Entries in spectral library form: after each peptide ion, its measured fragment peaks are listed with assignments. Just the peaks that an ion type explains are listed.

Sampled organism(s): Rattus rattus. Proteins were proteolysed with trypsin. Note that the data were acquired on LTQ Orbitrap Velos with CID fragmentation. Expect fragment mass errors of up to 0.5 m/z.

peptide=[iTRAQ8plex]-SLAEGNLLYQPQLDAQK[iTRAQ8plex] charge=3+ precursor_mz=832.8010
451.42[18] "y1"
452.38[3] "y1 13C"
495.44[33] "b7²⁺"
576.42[4] "b3"
579.39[6] "y2"
607.65[11] "y8-H2O²⁺"
616.56[9] "y8²⁺"
650.49[18] "y3"
651.55[4] "y3 13C"
705.54[4] "b4"
765.58[29] "y4"
766.54[9] "y4 13C"
866.87[17] "b13²⁺"
876.61[12] "b6"
877.64[4] "b6 13C"
878.67[15] "y5"
879.68[5] "y5 13C"
989.65[31] "b7"
990.66[13] "b7 13C"
1102.75[56] "b8"
1103.72[100] "y7"
1104.69[49] "y7 13C"
1231.70[8] "y8"
1232.81[4] "y8 13C"
1265.75[17] "b9"
1266.71[12] "b9 13C"
1393.79[49] "b10"
Match confidence: secure, 99%

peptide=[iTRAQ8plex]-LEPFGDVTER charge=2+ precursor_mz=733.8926
304.36[5] "y2"
388.32[4] "y3-NH3"
390.29[13] "a1"
418.38[65] "b1"
419.44[9] "b1 13C"
486.30[3] "y4-H2O"
504.33[71] "y4"
505.33[19] "y4 13C"
519.38[12] "a2"
547.34[68] "b2"
548.33[20] "b2 13C"
619.30[4] "y5"
791.58[9] "b4"
920.59[100] "y8"
921.59[58] "y8 13C"
935.69[5] "a6"
963.65[29] "b6"
964.59[17] "b6 13C"
1031.63[12] "y9-H2O"
1032.70[6] "y9-H2O 13C"
1049.60[29] "y9"
1050.62[23] "y9 13C"
1292.81[4] "b9"
Match confidence: secure, 99%

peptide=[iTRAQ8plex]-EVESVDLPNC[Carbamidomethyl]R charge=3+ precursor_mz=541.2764
175.23[7] "y1"
273.70[6] "y4²⁺"
330.35[2] "y5²⁺"
335.26[7] "y2"
425.00[11] "b5²⁺"
431.36[9] "y3-H2O"
434.33[30] "b1"
435.36[6] "b1 13C"
449.27[15] "y3"
450.37[3] "y3 13C"
482.42[11] "b6²⁺"
505.34[4] "a2"
546.24[100] "y4"
547.24[33] "y4 13C"
587.40[2] "b8²⁺"
659.38[22] "y5"
660.43[4] "y5 13C"
662.44[19] "b3"
663.46[3] "b3 13C"
731.45[28] "b4-H2O"
732.43[5] "b4-H2O 13C"
749.59[20] "b4"
750.62[4] "b4 13C"
756.43[8] "y6-H2O"
774.48[46] "y6"
775.46[17] "y6 13C"
848.62[3] "b5"
963.62[22] "b6"
964.65[6] "b6 13C"
1076.65[8] "b7"
1077.76[3] "b7 13C"
Match confidence: secure, 99%

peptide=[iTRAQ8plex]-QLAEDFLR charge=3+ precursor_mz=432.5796
157.12[4] "y1-H2O"
175.14[8] "y1"
217.21[9] "b1²⁺"
273.71[22] "b2²⁺"
288.30[7] "y2"
309.35[55] "b3²⁺"
340.42[8] "y5²⁺"
366.88[3] "y6-H2O²⁺"
373.89[10] "b4²⁺"
375.94[19] "y6²⁺"
405.35[4] "a1"
435.35[7] "y3"
436.37[1] "y3 13C"
504.89[3] "b6²⁺"
529.37[3] "b2-NH3"
546.37[69] "b2"
547.36[10] "b2 13C"
550.30[41] "y4"
551.31[10] "y4 13C"
561.55[3] "b7²⁺"
617.45[16] "b3"
618.47[3] "b3 13C"
679.41[100] "y5"
680.41[27] "y5 13C"
750.47[22] "y6"
751.41[9] "y6 13C"
861.53[2] "b5"
863.61[10] "y7"
864.63[4] "y7 13C"
Match confidence: secure, 99%

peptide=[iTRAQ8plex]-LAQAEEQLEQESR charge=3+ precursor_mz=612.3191
175.13[10] "y1"
262.22[52] "y2"
344.91[12] "b4²⁺"
373.31[7] "y3-H2O"
391.30[50] "y3"
392.27[11] "y3 13C"
418.38[65] "b1"
419.37[12] "b1 13C"
473.79[10] "b6²⁺"
489.35[41] "b2"
490.39[10] "b2 13C"
519.24[65] "y4"
520.28[17] "y4 13C"
529.07[10] "b7-H2O²⁺"
537.89[14] "b7²⁺"
617.43[42] "b3"
618.40[10] "b3 13C"
630.34[18] "y5-H2O"
648.35[100] "y5"
649.33[28] "y5 13C"
688.51[24] "b4"
689.55[7] "b4 13C"
761.49[31] "y6"
762.56[11] "y6 13C"
787.72[20] "b11²⁺"
817.56[29] "b5"
818.60[9] "b5 13C"
889.58[10] "y7"
946.59[9] "b6"
1074.69[16] "b7"
1075.70[9] "b7 13C"
Match confidence: secure, 99%

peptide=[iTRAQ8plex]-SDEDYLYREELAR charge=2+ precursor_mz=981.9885
359.27[31] "y3"
392.27[9] "b1"
488.29[25] "y4"
507.26[66] "b2"
508.17[9] "b2 13C"
599.41[10] "y5-H2O"
617.34[11] "y5"
636.31[9] "b3"
729.16[11] "y11²⁺"
733.38[23] "b4-H2O"
751.41[100] "b4"
752.51[18] "b4 13C"
756.54[6] "y6-NH3"
894.97[8] "b12²⁺"
914.51[13] "b5"
918.59[6] "y7-H2O"
919.55[12] "y7-NH3"
936.56[9] "y7"
1027.55[8] "b6"
1194.67[6] "y9-H2O"
1195.63[26] "y9-NH3"
1196.66[12] "y9-NH3 13C"
1212.68[100] "y9"
1213.68[67] "y9 13C"
1327.67[16] "y10"
1328.83[15] "y10 13C"
1439.73[12] "y11-NH3"
1456.74[26] "y11"
1457.80[15] "y11 13C"
1475.82[12] "b9"
1604.84[13] "b10"
1605.79[9] "b10 13C"
1788.95[12] "b12"
1789.94[7] "b12 13C"
Match confidence: secure, 99%